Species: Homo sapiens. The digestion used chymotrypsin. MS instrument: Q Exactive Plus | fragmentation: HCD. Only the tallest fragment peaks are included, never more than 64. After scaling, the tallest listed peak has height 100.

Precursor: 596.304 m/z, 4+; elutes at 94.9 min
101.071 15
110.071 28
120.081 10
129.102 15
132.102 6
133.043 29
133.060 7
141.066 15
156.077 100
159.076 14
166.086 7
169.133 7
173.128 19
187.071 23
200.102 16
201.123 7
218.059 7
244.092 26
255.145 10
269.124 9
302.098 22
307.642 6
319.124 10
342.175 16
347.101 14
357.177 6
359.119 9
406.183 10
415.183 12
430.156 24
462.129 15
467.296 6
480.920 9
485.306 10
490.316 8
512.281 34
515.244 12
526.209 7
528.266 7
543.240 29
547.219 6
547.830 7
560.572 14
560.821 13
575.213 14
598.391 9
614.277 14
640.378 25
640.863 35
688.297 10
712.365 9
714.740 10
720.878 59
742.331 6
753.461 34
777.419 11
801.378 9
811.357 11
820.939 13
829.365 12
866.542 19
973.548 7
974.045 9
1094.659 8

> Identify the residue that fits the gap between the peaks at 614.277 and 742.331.
Peak-to-peak difference 128.054; matches glutamine (Q), residue mass 128.059.

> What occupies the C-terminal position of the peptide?
H (histidine).

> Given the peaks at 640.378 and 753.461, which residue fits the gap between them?
The step is 113.083; leucine or isoleucine (L/I) has residue mass 113.084 and matches it.

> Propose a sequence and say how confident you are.
ADDQIAQSLC(cam)GEDLIIKGISVH, 99%

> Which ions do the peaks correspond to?
156.077 -> y1, 720.878 -> y13++, 640.863 -> y12++, 753.461 -> y7, 512.281 -> y5, 133.043 -> imm C(cam), 543.240 -> b5, 110.071 -> imm H, 244.092 -> int. DQ, 640.378 -> y6, 430.156 -> b4, 187.071 -> b2, 302.098 -> b3, 173.128 -> int. SL-CO, 866.542 -> y8, 200.102 -> int. AQ, 342.175 -> y3, 101.071 -> imm Q, 462.129 -> int. C(cam)GED, 159.076 -> a2, 347.101 -> int. C(cam)GE, 614.277 -> b6, 820.939 -> y15++, 515.244 -> a5, 415.183 -> int. GEDL, 829.365 -> b8, 777.419 -> y14++, 811.357 -> b8-H2O, 255.145 -> y2, 359.119 -> int. DDQ, 480.920 -> y13+++, 712.365 -> y13-NH3++, 1094.659 -> y10, 490.316 -> y9++, 218.059 -> int. C(cam)G, 547.830 -> y10++, 201.123 -> int. SL, 526.209 -> b5-NH3, 357.177 -> int. DQI, 742.331 -> b7

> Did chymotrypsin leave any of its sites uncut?
2, after L9 and L14.

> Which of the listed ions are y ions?
y1, y2, y3, y5, y6, y7, y8, y9, y10, y12, y13, y14 and y15.

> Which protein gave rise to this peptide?
TAR DNA-binding protein 43 (TARDBP, Q13148), residues 235 to 256.

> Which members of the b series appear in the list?
b2, b3, b4, b5, b6, b7 and b8.